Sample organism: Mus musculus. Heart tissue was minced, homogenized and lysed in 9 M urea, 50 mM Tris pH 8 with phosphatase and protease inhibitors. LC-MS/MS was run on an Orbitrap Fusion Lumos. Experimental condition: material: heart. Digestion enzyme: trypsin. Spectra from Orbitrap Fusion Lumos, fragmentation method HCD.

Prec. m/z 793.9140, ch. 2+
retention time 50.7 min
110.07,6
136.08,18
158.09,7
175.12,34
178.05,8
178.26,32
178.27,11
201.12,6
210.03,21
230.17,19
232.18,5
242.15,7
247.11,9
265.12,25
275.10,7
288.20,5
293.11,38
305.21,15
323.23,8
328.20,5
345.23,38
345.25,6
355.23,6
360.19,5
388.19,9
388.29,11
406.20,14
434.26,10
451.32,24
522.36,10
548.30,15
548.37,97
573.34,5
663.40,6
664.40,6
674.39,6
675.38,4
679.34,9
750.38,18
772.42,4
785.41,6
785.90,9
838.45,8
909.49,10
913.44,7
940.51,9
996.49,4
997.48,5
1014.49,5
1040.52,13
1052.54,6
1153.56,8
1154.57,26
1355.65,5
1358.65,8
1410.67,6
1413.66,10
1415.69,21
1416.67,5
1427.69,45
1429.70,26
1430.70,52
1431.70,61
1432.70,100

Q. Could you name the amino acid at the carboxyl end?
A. It is arginine (R).

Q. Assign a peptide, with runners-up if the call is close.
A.
1. (tmtpro)-ENMAYTVEGIR 99%

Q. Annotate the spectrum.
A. 175.12 y1 | 288.20 y2 | 345.23 y3 | 573.34 y5 | 674.39 y6 | 1153.56 y10 | 434.26 b1 | 548.30 b2 | 679.34 b3 | 750.38 b4 | 913.44 b5 | 1014.49 b6 | 158.09 y1-17 | 328.20 y3-17 | 996.49 b6-18 | 997.48 b6-17 | 785.41 parent-17(2+) | 136.08 imm. Y | 305.21 cleaved tag